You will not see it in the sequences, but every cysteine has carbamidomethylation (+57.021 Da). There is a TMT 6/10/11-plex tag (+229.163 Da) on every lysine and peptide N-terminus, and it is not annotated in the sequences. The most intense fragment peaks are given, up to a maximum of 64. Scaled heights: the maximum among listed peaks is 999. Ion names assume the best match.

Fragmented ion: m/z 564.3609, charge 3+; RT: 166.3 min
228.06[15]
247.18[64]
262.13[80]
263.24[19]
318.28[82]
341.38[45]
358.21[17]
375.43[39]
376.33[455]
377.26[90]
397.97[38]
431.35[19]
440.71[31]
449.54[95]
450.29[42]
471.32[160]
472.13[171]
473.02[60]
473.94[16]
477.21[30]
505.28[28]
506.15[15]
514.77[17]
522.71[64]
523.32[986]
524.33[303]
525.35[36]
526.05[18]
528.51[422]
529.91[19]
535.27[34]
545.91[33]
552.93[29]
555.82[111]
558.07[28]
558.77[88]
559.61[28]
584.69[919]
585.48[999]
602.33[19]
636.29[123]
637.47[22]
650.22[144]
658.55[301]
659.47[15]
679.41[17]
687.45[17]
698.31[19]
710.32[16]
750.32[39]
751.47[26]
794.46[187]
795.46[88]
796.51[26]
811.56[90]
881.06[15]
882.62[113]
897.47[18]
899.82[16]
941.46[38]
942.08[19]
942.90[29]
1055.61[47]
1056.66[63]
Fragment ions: y(1) +K 376.33 | y(2) +F 523.32 | y(2)++ 262.13 | y(3) +L 636.29 | y(4) +N 750.32 | y(5)++ +F 449.54 | b(5) 794.46 | b(5)++ 397.97 | b(6) +F 941.46 | b(7) +N 1055.61 | b(7)++ 528.51 | b(8)++ +L 584.69 | b(9)++ +F 658.55 | y(2)-H2O 505.28 | b(2) or b(6)++ 471.32 | parent-H2O+++ 558.77 | y(1) isotope 377.26 | y(2) isotope 524.33 | y(3) isotope 637.47 | b(5) isotope 795.46
Rank 1: QILPIFNLFK
Probability correct: 99%
Close rivals: none close
Mods: only the fixed ones
Elemental formula: C78[13C]8H137N15[15N]2O17
Calculated mass: 1690.0587 Da
Error: +1.3 ppm
Protein's organism: Paratrimastix pyriformis
Observed mass: 1690.061 Da

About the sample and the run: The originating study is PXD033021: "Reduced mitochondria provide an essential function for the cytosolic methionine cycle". Species: Paratrimastix pyriformis. Proteins were cut into peptides with trypsin. The instrument was Orbitrap Fusion, and the fragmentation method was CID. Fragments were measured at unit resolution, so match them within 0.5 m/z.